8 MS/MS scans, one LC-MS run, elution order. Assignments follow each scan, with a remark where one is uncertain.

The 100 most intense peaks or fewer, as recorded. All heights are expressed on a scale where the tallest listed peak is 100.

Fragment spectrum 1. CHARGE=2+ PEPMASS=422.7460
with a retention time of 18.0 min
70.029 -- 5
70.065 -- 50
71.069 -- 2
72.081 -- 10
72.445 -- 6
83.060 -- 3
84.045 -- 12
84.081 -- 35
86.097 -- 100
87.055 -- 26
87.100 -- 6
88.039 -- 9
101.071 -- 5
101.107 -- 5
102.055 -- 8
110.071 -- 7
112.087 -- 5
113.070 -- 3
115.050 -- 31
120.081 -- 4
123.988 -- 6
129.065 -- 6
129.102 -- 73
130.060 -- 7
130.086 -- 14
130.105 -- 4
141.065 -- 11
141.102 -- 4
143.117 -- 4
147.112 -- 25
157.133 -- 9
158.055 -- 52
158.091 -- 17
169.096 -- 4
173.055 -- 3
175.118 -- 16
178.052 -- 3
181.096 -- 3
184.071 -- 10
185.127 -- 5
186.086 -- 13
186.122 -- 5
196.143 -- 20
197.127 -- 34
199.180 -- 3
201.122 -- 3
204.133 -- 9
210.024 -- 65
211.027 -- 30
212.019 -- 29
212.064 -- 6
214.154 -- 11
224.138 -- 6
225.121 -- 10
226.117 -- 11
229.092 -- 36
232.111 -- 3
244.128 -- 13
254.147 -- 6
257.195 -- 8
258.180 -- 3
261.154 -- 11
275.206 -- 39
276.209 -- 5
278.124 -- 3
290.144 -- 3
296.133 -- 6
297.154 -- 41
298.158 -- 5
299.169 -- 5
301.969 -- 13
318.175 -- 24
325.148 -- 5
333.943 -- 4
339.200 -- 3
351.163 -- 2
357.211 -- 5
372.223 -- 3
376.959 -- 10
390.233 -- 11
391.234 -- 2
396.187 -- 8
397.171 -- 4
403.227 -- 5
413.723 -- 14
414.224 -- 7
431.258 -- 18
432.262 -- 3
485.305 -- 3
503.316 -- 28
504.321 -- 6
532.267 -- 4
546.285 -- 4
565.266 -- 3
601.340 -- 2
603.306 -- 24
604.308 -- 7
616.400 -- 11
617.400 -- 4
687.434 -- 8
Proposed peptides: {"(carb)-NAILDKK": "85%"}
Formula: C36H65N11O12; Intensity explained: 42%; Protein: Chaperonin GroEL (groEL, A0A0K2G9S5)
Fragment ions: 147.112 [y1 +K] | 275.206 [y2 +K] | 390.233 [y3 +D] | 503.316 [y4 +L] | 616.400 [y5 +I] | 687.434 [y6 +A] | 158.055 [b1 +(carb)-N] | 229.092 [b2 +A] | 129.102 [y1-H2O] | 130.086 [y1-NH3] | 257.195 [y2-H2O] | 258.180 [y2-NH3] | 372.223 [y3-H2O] | 485.305 [y4-H2O] | 212.064 [b2-NH3] | 325.148 [b3-NH3] | 130.060 [a1] | 357.211 [internal-LDK] | 84.081 [imm. K-NH3] | 86.097 [imm. L/I] | 87.055 [imm. N] | 88.039 [imm. D] | 101.107 [imm. K] | 87.100 [imm. L/I isotope] | 130.105 [y1-H2O isotope] | 276.209 [y2 isotope] | 391.234 [y3 isotope] | 504.321 [y4 isotope] | 617.400 [y5 isotope]

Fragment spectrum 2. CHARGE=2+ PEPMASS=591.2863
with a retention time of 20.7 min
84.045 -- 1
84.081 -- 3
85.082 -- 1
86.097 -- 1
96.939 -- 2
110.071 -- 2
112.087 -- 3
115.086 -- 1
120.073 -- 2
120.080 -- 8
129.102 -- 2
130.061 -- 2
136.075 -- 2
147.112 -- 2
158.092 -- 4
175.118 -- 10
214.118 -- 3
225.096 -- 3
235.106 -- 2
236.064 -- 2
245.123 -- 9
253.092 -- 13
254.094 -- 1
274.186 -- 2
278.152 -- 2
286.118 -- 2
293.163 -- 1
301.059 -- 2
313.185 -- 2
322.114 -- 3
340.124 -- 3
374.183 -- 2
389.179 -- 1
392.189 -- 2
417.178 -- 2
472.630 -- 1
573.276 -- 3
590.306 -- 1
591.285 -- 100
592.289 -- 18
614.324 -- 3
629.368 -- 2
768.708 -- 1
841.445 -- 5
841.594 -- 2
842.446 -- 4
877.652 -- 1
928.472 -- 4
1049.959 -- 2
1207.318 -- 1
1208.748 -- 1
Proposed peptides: {"DHSPDQLGGVR via the M+1 peak": "99%"}
Formula: C48H77N17O18; Intensity explained: 26%; Protein: Putative Nitrite oxidoreductase, membrane subunit (NITMOv2_4208, A0A0K2GHZ1)
Fragment ions: 175.118 [y1 +R] | 274.186 [y2 +V] | 629.368 [y6] | 841.445 [y8 +PD] | 928.472 [y9 +S] | 253.092 [b2 +DH] | 340.124 [b3 +S] | 158.092 [y1-NH3] | 322.114 [b3-H2O] | 417.178 [b8-NH3++] | 225.096 [a2] | 214.118 [internal-GGV] | 84.045 [imm. Q-NH3] | 86.097 [imm. L/I] | 110.071 [imm. H] | 112.087 [imm. R-NH3] | 254.094 [b2 isotope] | 842.446 [y8 isotope]

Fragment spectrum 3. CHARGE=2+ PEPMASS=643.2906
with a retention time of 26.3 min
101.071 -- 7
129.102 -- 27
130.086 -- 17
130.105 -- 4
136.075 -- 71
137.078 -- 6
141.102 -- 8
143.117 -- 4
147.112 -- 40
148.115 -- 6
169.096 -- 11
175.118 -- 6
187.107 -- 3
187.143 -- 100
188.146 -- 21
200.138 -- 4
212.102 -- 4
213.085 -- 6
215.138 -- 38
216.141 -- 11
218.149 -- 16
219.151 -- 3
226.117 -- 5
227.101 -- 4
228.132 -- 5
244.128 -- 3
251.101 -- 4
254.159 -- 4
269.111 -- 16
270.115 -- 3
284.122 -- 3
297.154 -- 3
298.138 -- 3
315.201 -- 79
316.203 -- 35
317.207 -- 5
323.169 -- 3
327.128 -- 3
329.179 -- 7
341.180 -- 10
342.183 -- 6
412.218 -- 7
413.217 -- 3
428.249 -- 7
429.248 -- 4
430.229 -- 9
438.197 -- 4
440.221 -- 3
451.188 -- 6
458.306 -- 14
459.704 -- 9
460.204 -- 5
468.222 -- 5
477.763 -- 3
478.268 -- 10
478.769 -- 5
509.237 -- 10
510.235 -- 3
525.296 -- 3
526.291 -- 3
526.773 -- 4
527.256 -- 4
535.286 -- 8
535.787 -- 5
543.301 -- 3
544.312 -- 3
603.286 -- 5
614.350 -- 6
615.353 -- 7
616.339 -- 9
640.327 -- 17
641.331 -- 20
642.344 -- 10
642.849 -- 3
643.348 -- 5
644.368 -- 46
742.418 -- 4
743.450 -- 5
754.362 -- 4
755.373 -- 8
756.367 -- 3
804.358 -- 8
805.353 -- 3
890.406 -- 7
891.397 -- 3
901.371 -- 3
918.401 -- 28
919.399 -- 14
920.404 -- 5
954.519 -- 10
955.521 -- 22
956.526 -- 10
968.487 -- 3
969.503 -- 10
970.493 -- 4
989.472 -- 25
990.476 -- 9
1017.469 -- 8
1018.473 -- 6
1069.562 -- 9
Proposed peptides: {"RPGEYSNNVYS": "65%"}
Fragment ions: 269.111 [y2 +YS] | 254.159 [b2 +RP] | 440.221 [b4 +GE] | 603.286 [b5 +Y] | 804.358 [b7 +SN] | 918.401 [b8 +N] | 459.704 [b8++] | 1017.469 [b9 +V] | 509.237 [b9++] | 251.101 [y2-H2O] | 901.371 [b8-NH3] | 451.188 [b8-NH3++] | 890.406 [a8] | 989.472 [a9] | 136.075 [imm. Y] | 137.078 [imm. Y isotope] | 270.115 [y2 isotope] | 460.204 [b8++ isotope] | 919.399 [b8 isotope] | 920.404 [b8 2nd isotope] | 990.476 [a9 isotope] | 1018.473 [b9 isotope]

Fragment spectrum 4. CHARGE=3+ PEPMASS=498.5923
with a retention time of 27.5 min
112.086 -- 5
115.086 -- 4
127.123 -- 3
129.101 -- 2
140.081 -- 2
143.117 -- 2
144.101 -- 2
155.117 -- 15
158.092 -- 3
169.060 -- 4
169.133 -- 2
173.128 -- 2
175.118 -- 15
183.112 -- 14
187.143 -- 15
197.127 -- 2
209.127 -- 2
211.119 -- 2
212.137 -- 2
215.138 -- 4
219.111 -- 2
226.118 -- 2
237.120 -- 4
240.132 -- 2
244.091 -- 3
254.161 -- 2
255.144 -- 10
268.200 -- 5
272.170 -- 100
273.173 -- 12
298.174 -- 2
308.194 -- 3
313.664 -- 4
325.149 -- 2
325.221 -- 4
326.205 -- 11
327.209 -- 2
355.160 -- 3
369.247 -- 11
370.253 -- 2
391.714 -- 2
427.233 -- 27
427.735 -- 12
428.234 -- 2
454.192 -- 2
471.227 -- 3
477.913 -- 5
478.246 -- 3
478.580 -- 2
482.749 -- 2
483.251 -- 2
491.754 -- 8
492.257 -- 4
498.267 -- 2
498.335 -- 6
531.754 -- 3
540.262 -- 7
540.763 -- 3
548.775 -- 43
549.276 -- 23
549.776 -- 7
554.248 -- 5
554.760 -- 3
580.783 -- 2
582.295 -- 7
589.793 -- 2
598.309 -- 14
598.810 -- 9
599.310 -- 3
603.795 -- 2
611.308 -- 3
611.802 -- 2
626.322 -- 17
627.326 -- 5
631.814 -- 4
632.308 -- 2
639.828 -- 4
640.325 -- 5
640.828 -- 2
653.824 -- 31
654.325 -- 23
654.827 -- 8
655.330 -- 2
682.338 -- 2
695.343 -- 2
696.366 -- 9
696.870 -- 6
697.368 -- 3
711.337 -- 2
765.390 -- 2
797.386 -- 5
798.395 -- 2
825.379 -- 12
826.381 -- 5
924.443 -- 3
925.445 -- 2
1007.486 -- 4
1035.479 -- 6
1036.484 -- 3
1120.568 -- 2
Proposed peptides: no reliable match

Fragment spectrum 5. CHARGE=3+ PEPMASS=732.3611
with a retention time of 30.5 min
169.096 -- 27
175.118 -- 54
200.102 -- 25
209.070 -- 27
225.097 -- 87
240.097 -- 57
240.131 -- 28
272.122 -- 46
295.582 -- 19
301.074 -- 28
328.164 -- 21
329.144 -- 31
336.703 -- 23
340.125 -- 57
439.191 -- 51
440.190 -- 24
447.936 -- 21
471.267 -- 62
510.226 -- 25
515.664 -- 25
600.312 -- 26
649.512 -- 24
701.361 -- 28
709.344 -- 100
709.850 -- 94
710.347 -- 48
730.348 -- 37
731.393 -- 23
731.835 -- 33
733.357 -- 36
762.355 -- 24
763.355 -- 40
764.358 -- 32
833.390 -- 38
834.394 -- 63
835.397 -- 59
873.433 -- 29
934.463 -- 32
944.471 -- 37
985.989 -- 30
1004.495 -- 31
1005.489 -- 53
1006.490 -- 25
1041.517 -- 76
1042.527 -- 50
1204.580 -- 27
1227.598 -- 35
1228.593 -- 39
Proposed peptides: {"SHDVTGLEKGEPAATTEPAQR via the M+1 peak": "99%"}
Formula: C91H148N28O35; Intensity explained: 36%; Protein: PilZ domain-containing protein (NITMOv2_3916, A0A0K2GI58)
Fragment ions: 175.118 [y1 +R] | 471.267 [y4 +PAQ] | 600.312 [y5 +E] | 701.361 [y6 +T] | 873.433 [y8 +AT] | 944.471 [y9 +A] | 1041.517 [y10 +P] | 1227.598 [y12 +GE] | 225.097 [b2 +SH] | 340.125 [b3 +D] | 439.191 [b4 +V] | 240.131 [internal-PAA] | 440.190 [b4 isotope] | 1042.527 [y10 isotope] | 1228.593 [y12 isotope]

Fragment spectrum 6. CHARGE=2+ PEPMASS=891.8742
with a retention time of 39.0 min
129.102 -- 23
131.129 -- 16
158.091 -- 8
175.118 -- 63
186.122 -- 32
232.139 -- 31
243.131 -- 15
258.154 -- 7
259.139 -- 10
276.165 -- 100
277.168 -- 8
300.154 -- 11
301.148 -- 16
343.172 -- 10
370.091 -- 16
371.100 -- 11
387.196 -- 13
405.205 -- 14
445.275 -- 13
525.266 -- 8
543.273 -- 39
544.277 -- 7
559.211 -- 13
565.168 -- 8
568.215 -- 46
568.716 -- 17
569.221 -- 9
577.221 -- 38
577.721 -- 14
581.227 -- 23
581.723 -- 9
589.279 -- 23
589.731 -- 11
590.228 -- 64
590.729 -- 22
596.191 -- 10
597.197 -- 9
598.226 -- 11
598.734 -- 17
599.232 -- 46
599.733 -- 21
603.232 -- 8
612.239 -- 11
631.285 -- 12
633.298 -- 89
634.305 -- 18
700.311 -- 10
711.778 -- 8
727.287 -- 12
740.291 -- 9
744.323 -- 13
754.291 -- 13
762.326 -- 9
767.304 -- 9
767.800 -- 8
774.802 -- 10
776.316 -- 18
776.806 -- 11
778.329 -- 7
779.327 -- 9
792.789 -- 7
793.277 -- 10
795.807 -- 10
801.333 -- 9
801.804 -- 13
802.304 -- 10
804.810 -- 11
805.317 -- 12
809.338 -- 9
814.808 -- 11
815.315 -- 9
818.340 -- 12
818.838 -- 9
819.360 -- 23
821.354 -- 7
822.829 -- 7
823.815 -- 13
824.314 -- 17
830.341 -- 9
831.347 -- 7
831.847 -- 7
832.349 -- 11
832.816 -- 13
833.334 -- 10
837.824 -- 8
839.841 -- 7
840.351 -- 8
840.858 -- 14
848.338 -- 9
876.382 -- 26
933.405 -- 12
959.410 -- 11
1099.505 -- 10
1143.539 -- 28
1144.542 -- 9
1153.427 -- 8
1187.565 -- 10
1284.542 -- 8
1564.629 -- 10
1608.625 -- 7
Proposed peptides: {"IEGKDPLTGGEPMETR + an iron(III) ion in place of three protons (+52.911 Da) (site open)": "90%"}
Fragment ions: 175.118 [y1 +R] | 276.165 [y2 +T] | 405.205 [y3 +E] | 633.298 [y5 +PM] | 819.360 [y7 +GE] | 876.382 [y8 +G] | 1187.565 [y11 +PLT] | 243.131 [b2 +IE] | 300.154 [b3 +G] | 754.291 [b14++] | 1608.625 [b15 +T] | 158.091 [y1-NH3] | 258.154 [y2-H2O] | 259.139 [y2-NH3] | 387.196 [y3-H2O] | 744.323 [y6-H2O] | 959.410 [y9-H2O] | 795.807 [b15-H2O++] | 277.168 [y2 isotope] | 634.305 [y5 isotope]

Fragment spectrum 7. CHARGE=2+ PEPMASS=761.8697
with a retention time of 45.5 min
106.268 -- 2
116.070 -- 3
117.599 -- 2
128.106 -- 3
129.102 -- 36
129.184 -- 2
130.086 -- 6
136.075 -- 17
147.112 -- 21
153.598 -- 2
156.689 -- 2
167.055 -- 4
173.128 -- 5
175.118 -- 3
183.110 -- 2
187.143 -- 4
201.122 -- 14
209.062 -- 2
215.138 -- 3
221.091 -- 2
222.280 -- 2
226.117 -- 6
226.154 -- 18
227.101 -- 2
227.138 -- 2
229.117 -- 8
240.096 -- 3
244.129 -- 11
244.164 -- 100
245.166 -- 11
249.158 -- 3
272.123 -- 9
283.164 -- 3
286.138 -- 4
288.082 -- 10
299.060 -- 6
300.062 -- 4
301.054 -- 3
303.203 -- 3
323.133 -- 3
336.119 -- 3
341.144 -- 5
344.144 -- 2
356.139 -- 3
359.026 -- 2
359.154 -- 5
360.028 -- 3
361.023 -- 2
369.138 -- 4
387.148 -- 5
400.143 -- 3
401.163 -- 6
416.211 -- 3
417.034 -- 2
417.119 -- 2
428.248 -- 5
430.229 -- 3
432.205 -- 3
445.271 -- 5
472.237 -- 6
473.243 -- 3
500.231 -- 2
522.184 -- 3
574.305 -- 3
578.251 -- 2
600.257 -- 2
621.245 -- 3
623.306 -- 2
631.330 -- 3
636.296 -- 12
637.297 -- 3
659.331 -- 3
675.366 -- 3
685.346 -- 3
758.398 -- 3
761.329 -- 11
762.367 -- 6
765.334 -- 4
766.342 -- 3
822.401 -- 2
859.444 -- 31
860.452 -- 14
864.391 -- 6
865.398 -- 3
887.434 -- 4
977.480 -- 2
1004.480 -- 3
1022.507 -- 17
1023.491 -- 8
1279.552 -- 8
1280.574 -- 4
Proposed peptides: {"KDNSTIVEGYGDPK": "99%"}
Formula: C65H103N17O25; Intensity explained: 57%; Protein: Chaperonin GroEL (groEL, A0A0K2G9S5)
Fragment ions: 147.112 [y1 +K] | 244.164 [y2 +P] | 416.211 [y4 +GD] | 636.296 [y6 +GY] | 765.334 [y7 +E] | 864.391 [y8 +V] | 977.480 [y9 +I] | 244.129 [b2 +KD] | 659.331 [b6] | 758.398 [b7 +V] | 887.434 [b8 +E] | 1279.552 [b12] | 129.102 [y1-H2O] | 130.086 [y1-NH3] | 226.154 [y2-H2O] | 227.138 [y2-NH3] | 226.117 [b2-H2O] | 227.101 [b2-NH3] | 341.144 [b3-NH3] | 859.444 [a8] | 286.138 [internal-VEG] | 336.119 [internal-YGD] | 136.075 [imm. Y] | 245.166 [y2 isotope] | 637.297 [y6 isotope] | 766.342 [y7 isotope] | 860.452 [a8 isotope] | 865.398 [y8 isotope]

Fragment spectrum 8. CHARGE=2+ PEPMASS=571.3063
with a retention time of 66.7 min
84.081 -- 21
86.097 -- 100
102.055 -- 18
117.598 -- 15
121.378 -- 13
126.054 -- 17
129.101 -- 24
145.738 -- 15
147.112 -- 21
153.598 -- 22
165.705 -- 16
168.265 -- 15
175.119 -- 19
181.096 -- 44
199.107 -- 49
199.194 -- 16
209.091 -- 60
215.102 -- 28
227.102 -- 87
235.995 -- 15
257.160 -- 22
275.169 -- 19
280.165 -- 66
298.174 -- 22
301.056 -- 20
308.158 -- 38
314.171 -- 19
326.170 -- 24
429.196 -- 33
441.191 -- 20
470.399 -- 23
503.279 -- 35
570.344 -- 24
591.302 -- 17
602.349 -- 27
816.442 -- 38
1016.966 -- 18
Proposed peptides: {"(fo)-PTVDVVDLQK": "85%"}
Formula: C50H84N12O18; Intensity explained: 65%; Protein: Large ribosomal subunit protein uL4 (rplD, A0A0K2G9L7)
Fragment ions: 147.112 [y1 +K] | 275.169 [y2 +Q] | 503.279 [y4 +DL] | 602.349 [y5 +V] | 816.442 [y7 +DV] | 126.054 [b1 +(fo)-P] | 227.102 [b2 +T] | 326.170 [b3 +V] | 441.191 [b4 +D] | 129.101 [y1-H2O] | 257.160 [y2-H2O] | 209.091 [b2-H2O] | 308.158 [b3-H2O] | 199.107 [a2] | 298.174 [a3] | 215.102 [internal-VD] | 314.171 [internal-VDV] | 429.196 [internal-DVVD] | 84.081 [imm. K-NH3] | 86.097 [imm. L/I]

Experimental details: Sample source (organism): Nitrospira moscoviensis. Experimental condition: run type: fraction series; strain: M-1; genome: NZ_CP011801.1; material: cells; medium: NOB mineral salts medium with nitrite; setting: membrane bioreactor, steady state; extract: soluble protein fraction, high pH reversed-phase fractionated; fraction: high pH fraction 2. Proteins were proteolysed with trypsin. The instrument in this experiment was Q Exactive.